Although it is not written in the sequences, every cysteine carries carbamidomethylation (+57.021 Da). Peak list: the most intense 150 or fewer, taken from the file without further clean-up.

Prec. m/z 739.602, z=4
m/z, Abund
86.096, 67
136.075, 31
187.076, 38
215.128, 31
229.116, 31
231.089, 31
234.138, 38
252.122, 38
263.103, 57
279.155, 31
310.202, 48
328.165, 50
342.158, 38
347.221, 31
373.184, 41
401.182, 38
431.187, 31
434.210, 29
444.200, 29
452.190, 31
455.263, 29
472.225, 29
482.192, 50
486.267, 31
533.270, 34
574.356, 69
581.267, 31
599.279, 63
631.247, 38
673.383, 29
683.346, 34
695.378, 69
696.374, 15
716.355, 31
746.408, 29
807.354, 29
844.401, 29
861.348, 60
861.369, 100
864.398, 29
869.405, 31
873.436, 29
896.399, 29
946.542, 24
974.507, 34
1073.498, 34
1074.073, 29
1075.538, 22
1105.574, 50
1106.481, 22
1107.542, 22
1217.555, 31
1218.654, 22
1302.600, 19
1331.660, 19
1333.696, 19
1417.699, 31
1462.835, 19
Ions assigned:
* 574.356 = y5+
* 1105.574 = y10+
* 1218.654 = y11+ +I
* 599.279 = b6+
* 861.369 = b8+ +FD
* 431.187 = b8++
* 482.192 = b5-H2O+
* 581.267 = b6-H2O+
* 455.263 = QVNI internal
* 86.096 = immonium L/I
* 136.075 = immonium Y
Matches:
  HSSSTVFDLVEEYENICGSQVNILSK | 0.60
  anything else | 0.40
Observed mass: 2954.379 Da

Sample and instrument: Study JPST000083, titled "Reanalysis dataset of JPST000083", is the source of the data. Sample: Homo sapiens. The sample: strain: 414C2 induced pluripotent stem cell line; material: cells. The protease used was trypsin. MS instrument: TripleTOF 5600.